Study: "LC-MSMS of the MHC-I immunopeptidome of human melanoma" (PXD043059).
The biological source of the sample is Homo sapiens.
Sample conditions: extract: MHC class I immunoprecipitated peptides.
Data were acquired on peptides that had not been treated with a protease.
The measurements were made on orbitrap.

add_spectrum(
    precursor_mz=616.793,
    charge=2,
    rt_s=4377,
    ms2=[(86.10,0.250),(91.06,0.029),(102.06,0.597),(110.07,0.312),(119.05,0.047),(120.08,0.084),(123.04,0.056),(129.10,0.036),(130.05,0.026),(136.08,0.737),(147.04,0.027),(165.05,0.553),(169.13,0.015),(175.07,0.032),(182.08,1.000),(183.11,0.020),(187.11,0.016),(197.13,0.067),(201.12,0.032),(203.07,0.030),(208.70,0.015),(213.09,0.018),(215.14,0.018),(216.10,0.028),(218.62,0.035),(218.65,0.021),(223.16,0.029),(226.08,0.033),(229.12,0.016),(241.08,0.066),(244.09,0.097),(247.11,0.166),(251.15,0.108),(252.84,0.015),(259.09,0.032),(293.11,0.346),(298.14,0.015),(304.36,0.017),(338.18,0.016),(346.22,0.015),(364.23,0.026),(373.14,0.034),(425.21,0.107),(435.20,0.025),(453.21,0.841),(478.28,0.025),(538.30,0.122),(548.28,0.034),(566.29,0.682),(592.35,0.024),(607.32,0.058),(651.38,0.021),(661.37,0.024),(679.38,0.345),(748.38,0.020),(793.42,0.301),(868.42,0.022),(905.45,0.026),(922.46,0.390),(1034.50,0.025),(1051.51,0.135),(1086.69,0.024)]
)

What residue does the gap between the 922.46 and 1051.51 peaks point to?
It works out to 129.05, which fits glutamate (E) (residue mass 129.04).

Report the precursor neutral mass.
1231.571 Da, found by subtracting 1.00728 from the m/z and multiplying the difference by 2.

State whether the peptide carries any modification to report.
No modifications to list.

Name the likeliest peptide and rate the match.
DSIHILNEEY
P(correct): 0.99

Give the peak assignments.
86.10 [imm. L/I]; 102.06 [imm. E]; 110.07 [imm. H]; 136.08 [imm. Y]; 175.07 [a2]; 182.08 [y1]; 183.11 [int. SI-18]; 201.12 [int. SI]; 203.07 [b2]; 216.10 [int. NE-28]; 223.16 [int. IH-28]; 226.08 [int. NE-18]; 241.08 [int. EE-18]; 244.09 [int. NE]; 251.15 [int. IH]; 259.09 [int. EE]; 293.11 [y2-18]; 298.14 [b3-18]; 338.18 [int. SIH]; 364.23 [int. IHI]; 373.14 [int. NEE]; 425.21 [a4]; 435.20 [b4-18]; 453.21 [b4]; 478.28 [int. HILN]; 538.30 [a5]; 548.28 [b5-18]; 566.29 [b5]; 661.37 [b6-18]; 679.38 [b6]; 793.42 [b7]; 922.46 [b8]; 1051.51 [b9]